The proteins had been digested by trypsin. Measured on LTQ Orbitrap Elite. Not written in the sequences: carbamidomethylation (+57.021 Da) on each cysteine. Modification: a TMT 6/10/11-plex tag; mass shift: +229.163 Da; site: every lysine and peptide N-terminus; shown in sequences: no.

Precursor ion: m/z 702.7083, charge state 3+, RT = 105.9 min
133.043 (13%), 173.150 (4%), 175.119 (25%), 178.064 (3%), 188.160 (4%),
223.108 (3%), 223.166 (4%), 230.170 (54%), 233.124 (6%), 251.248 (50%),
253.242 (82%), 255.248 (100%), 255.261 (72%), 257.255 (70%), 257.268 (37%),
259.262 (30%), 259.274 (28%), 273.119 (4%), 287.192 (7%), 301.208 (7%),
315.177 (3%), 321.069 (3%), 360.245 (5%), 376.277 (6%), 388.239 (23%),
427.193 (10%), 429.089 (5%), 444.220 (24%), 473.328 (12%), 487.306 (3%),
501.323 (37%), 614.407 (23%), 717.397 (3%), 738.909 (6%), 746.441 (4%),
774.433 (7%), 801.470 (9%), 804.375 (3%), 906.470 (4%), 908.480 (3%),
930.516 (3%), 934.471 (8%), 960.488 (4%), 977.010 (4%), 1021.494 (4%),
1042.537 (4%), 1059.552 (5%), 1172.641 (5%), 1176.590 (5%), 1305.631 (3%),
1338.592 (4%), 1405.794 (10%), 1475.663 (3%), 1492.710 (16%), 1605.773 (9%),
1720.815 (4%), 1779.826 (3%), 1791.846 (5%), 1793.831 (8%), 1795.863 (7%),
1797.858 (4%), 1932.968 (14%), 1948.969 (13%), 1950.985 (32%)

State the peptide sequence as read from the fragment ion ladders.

Precursor neutral mass is 2105.103 Da (m/z 702.7083, charge state 3+).

y series read C-terminus first; origin at water plus a proton (19.018):
y1 175.119: +156.101 = R
y ion 444.220: +269.101 = residues left unassigned
y ion 801.470: +357.250 = K(+229.16)
y ion 930.516: +129.046 = E
y ion 1059.552: +129.036 = E
y ion 1172.641: +113.089 = L/I
y ion 1492.710: +320.069 = tentatively C(+57.02) + C(+57.02)
Last y ion to MH+: 613.40 = residues left unassigned

b ladder (N-terminus first), start = proton (1.007):
b1 287.192: +286.185 = G with the terminal +229.16
b2 388.239: +101.047 = T
b3 501.323: +113.084 = L/I
b4 614.407: +113.084 = L/I
b5 774.433: +160.026 = C(+57.02)
b6 934.471: +160.038 = C(+57.02)
b8 1176.590: +242.119 = possibly E + L/I, or N + Q
b9 1305.631: +129.041 = E

So far the sequence reads GTLLCCLEEK<gap 269.101>R, with masses in place of the unread parts. Leu and Ile weigh the same, so both are written L.

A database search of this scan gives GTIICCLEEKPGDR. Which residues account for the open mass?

PGD accounts for the 269.101 gap (calc. 269.101).
The peptide's calculated mass is 2105.101 Da.

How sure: 99%
Peak annotations: {"cleaved tag": 230.17, "b3": 501.32, "y1": 175.12, "y4": 444.22, "b4": 614.41, "b2": 388.24, "y10": 1492.71, "imm. C(cam)": 133.04, "a3": 473.33, "y4-NH3": 427.19, "y5": 801.47, "y11": 1605.77, "b6": 934.47, "b5": 774.43, "b1": 287.19, "a2": 360.25, "b8": 1176.59, "y8": 1172.64, "y7": 1059.55, "y7-NH3": 1042.54, "y2-NH3": 273.12, "a6": 906.47, "a5": 746.44, "b9": 1305.63, "y10-NH3": 1475.66, "y6": 930.52}